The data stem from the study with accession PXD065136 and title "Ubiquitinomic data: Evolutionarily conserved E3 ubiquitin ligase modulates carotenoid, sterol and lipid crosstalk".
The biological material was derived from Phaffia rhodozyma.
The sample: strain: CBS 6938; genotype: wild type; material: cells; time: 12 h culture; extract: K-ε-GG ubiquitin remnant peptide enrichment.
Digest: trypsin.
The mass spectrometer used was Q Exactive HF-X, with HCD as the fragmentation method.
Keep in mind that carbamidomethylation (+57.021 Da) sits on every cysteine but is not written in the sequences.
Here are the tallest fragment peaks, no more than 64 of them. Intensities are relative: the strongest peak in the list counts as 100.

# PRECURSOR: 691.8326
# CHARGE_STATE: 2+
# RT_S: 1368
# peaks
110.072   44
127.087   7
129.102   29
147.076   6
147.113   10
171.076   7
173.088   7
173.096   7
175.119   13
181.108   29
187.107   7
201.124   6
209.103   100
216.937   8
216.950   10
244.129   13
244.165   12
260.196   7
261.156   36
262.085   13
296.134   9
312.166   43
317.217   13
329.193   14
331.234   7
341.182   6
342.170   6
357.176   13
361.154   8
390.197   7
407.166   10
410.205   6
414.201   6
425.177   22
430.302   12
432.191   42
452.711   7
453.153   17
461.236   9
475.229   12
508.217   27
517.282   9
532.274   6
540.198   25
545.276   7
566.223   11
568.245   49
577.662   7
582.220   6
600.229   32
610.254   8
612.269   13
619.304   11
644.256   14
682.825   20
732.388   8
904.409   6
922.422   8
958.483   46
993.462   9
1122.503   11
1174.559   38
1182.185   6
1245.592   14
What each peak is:
- y_1+, 147.113
- y_2+, 261.156
- y_3+, 390.197
- y_4+, 461.236
- y_5+, 532.274
- y_6+, 619.304
- y_7+, 732.388
- y_9+, 958.483
- y_11+, 1174.559
- y_12+, 1245.592
- b_2+, 209.103
- b_3+, 296.134
- b_4+, 425.177
- b_9+, 922.422
- b_10+, 993.462
- b_11+, 1122.503
- y_1-H2O+, 129.102
- y_2-NH3+, 244.129
- b_4-H2O+, 407.166
- b_9-H2O+, 904.409
- b_9-H2O++, 452.711
- a_2+, 181.108
- p-H2O++, 682.825
- internal-LS, 201.124
- immonium H, 110.072
Rank 1: HASEPELSAAENK
Estimated probability: 99%
Also possible: n/a
Modified residues: none
Chemical formula: C57H91N17O23
Intensity explained: 49%
Bonds covered: 11 of 12
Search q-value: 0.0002
Protein: HMG box-containing protein (A0A0F7SM02)
Protein positions: 30-42
Species: Phaffia rhodozyma
Observed mass: 1381.651 Da